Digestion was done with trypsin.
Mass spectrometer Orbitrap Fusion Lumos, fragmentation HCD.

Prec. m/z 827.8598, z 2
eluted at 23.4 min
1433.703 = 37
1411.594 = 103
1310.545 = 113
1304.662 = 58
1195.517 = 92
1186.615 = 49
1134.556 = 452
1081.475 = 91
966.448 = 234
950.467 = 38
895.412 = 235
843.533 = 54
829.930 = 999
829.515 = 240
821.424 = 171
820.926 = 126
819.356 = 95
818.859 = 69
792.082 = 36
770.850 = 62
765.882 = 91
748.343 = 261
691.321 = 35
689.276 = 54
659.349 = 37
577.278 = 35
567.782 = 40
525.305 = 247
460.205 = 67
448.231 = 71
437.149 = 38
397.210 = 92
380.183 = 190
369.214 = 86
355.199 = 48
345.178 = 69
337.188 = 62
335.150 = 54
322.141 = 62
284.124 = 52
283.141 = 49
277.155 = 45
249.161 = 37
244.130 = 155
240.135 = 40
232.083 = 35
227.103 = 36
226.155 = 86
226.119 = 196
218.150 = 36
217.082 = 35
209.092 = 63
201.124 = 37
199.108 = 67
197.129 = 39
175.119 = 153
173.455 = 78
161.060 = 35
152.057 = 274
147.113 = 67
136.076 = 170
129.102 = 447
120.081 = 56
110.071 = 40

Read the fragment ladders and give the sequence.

With a charge of 2+, the precursor at m/z 827.8598 amounts to 1653.705 Da as a neutral molecule.

Reading the y ions from the C-terminus, with water plus a proton (19.018) as the start:
y1 175.119: +156.101 = R
y2 335.150: +160.031 = C(+57.02)
y3 448.231: +113.081 = L/I
y4 577.278: +129.047 = E
y5 691.321: +114.043 = N
y6 748.343: +57.022 = G
y7 895.412: +147.069 = F
y8 966.448: +71.036 = A
y9 1081.475: +115.027 = D
y10 1195.517: +114.042 = N
y11 1310.545: +115.028 = D
y12 1411.594: +101.049 = T
Delta (MH+ - last y): 243.12 = a gap consistent with D + K, or G + W, or R + S

b series, N-terminal end first, starting from the mass of a proton (1.007):
b2 244.130: +243.123 = a gap consistent with D + K, or R + S
b3 345.178: +101.048 = T
b4 460.205: +115.027 = D
b6 689.276: +229.071 = a gap consistent with D + N

What the steps support is [243.123 Da]TDNDAFGNELC[+57.0215]R; they leave the rest open. Leu and Ile weigh the same, so both are written L.

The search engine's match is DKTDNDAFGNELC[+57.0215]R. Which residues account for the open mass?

243.123: DK, 243.122 by calculation
Calculated mass 1653.705 Da; observed 1653.705 Da.

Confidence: almost certain
Fragment ions:
ion	m/z
y1	175.119
y2	335.150
y3	448.231
y4	577.278
y5	691.321
y6	748.343
y7	895.412
y8	966.448
y9	1081.475
y10	1195.517
y11	1310.545
y12	1411.594
b2	244.130
b3	345.178
b4	460.205
b6	689.276
b2-H2O	226.119
b2-NH3	227.103
precursor-H2O 2+	818.859
precursor-NH3 2+	819.356
immonium F	120.081